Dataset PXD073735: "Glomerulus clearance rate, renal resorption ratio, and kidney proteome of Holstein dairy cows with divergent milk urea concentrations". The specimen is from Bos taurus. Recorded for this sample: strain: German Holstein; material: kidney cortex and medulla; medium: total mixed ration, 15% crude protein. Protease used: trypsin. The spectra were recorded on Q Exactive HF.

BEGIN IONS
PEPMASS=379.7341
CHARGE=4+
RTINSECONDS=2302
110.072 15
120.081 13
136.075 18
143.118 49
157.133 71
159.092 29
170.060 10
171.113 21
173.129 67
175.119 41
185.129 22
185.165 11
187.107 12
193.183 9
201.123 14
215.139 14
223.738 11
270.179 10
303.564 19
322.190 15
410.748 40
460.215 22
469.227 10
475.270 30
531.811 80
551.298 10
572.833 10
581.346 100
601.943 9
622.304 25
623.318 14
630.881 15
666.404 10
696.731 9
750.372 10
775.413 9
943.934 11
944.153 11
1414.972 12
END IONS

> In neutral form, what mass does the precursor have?
1514.907 Da [(m/z − 1.00728) × 4].

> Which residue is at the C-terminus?
Arginine [R].

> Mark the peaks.
175.119  y1 +R
410.748  y7^2
475.270  y8^2 +E
531.811  y9^2 +L
581.346  y10^2 +V
630.881  y11^2 +V
666.404  y12^2 +A
185.129  b2 +AL
572.833  y10-17^2
157.133  a2
143.118  internal AV-28
171.113  internal AV
270.179  internal AVV
110.072  Imm-H

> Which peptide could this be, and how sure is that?
ALAVVLEHRPAALR - 0.99

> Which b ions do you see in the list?
b2.

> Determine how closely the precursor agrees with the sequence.
Calculation gives m/z 379.7334, hence an error of +1.8 ppm.